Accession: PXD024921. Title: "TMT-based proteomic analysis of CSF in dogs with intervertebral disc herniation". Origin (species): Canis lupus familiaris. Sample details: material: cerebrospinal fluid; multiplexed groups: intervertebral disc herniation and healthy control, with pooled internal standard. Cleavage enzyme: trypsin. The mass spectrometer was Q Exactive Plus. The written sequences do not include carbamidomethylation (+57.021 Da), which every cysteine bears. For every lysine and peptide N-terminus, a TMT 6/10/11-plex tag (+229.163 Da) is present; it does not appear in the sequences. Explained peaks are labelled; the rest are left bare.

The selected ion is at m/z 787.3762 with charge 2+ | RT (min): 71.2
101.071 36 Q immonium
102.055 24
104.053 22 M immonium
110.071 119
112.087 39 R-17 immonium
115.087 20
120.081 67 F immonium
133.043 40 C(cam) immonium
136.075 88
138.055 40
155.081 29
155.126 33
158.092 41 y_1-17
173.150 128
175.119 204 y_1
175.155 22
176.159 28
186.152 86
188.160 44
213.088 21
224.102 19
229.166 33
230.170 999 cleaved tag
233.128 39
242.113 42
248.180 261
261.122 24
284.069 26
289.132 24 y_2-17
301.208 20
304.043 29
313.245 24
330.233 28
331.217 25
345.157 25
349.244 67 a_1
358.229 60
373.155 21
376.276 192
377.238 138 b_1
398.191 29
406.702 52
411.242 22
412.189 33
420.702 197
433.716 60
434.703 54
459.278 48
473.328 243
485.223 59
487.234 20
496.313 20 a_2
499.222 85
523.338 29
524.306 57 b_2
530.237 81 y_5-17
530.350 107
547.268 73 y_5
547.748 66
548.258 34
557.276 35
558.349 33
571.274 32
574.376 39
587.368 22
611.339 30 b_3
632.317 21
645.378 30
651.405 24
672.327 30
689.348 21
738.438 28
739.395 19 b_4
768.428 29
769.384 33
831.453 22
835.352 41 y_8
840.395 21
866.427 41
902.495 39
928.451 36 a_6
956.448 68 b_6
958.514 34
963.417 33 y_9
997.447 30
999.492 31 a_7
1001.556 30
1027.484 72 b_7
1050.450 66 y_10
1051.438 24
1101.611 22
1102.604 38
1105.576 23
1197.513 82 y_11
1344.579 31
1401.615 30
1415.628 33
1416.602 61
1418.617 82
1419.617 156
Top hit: FFSQGCAPGSMR
ID confidence: 0.99
Modified residues: only the fixed ones
Formula: C65[13C]4H105N18[15N]O19S2
Calculated mass: 1572.7380 Da
Share of listed intensity explained: 39%
Measured neutral mass: 1572.738 Da
Order taken from the database: G5-C6, P8-M11